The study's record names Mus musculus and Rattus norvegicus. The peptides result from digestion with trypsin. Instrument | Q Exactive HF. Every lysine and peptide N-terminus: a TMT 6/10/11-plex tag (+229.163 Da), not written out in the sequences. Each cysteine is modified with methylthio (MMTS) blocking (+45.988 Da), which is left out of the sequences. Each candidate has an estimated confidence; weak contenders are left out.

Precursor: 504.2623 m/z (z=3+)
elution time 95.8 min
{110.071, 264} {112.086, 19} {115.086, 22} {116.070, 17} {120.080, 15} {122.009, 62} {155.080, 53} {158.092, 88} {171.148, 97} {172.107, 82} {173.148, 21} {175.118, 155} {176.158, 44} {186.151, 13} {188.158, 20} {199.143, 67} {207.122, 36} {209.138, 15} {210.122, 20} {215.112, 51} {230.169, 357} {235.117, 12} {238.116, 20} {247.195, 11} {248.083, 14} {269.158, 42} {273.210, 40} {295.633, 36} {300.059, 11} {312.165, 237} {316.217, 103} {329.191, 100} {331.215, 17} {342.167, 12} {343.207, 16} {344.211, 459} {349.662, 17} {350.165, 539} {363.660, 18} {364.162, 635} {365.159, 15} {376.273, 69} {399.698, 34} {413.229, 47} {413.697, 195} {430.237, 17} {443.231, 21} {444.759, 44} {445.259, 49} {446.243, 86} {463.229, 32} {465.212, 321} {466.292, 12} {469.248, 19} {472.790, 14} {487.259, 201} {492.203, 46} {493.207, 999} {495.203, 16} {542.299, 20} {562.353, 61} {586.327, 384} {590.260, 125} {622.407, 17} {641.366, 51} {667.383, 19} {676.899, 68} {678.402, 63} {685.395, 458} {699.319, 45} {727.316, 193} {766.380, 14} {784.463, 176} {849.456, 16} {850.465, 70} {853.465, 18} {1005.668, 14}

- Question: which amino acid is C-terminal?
  Arginine (R).

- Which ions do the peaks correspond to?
  175.118 y1 | 329.191 y3 | 430.237 y4 | 487.259 y5 | 586.327 y6 | 685.395 y7 | 784.463 y8 | 344.211 b1 | 493.207 b2 | 590.260 b3 | 727.316 b4 | 364.162 b4++ | 413.697 b5++ | 463.229 b6++ | 158.092 y1-NH3 | 215.112 y2-NH3 | 312.165 y3-NH3 | 469.248 y5-H2O | 667.383 y7-H2O | 316.217 a1 | 465.212 a2 | 699.319 a4 | 155.080 internal PG | 171.148 internal VV-CO | 199.143 internal VV | 207.122 internal PH-CO | 235.117 internal PH | 110.071 Imm-H | 112.086 Imm-R-NH3 | 230.169 tag ion

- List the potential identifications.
  NCPHVVVGTPGR
Confidence: confident
Other candidates: none

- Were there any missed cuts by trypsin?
  Count: 0.

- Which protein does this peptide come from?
  ATP-dependent RNA helicase DDX39A (Ddx39a, Q8VDW0, Mus musculus), residues 163 to 174; number of other genes with the same peptide: 1.

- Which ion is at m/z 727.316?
  It is b4 at m/z 727.316: the first 4 residues (NCPH), charge 1+.